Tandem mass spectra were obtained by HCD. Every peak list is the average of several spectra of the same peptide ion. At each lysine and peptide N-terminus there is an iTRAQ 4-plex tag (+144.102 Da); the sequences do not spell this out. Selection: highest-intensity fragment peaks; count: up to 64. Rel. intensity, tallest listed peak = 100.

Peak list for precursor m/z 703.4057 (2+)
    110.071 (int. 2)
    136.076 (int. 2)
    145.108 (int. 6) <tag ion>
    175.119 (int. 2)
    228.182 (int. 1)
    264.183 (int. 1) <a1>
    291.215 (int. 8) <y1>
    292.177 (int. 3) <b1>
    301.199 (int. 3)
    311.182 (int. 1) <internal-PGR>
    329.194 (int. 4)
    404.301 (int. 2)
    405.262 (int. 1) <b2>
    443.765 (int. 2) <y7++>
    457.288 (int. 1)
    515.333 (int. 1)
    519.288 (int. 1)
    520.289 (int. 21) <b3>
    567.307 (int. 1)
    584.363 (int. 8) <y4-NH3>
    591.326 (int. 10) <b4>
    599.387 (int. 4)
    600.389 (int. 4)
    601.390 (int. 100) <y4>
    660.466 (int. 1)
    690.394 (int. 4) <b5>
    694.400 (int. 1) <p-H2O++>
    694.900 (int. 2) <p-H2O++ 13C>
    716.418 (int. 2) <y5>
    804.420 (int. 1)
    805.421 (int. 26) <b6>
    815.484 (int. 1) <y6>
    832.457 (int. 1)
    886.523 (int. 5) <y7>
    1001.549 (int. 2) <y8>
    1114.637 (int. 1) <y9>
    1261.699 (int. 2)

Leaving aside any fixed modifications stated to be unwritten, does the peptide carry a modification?
No modifications to list.

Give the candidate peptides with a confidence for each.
{"FLDAVDPGRK": "almost certain"}

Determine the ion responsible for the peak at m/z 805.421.
At m/z 805.421: b6, corresponding to the first 6 residues (FLDAVD), charge 1+.

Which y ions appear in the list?
y1, y4, y5, y6, y7, y8 and y9.

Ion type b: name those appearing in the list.
b1, b2, b3, b4, b5 and b6.